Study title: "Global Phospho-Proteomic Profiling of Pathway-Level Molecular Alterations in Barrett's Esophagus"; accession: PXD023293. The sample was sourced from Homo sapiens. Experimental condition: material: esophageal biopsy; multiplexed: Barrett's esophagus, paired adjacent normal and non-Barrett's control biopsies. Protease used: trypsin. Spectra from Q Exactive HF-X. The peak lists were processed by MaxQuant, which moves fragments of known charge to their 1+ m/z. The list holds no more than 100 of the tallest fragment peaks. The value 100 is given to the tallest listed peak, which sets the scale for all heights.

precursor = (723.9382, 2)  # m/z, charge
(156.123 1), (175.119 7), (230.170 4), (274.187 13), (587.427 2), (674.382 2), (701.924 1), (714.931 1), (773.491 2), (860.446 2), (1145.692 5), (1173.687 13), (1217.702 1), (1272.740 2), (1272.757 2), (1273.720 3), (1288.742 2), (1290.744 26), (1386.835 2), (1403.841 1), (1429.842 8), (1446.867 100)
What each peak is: 175.119 y1, 230.170 intact tag, 274.187 y2, 587.427 b1, 674.382 y6, 714.931 p-H2O++, 773.491 b3, 860.446 y8, 1145.692 a7, 1173.687 b7, 1272.757 b8, 1446.867 p
Peptide call: [+229.1629]-K[+229.1629]GEITGEVR
Reliability: 0.50
Could also be: [+229.1629]-K[+229.1629]GELTGEVR (0.50)
The sequence fits with Ile and with Leu.
Observed mass: 1445.862 Da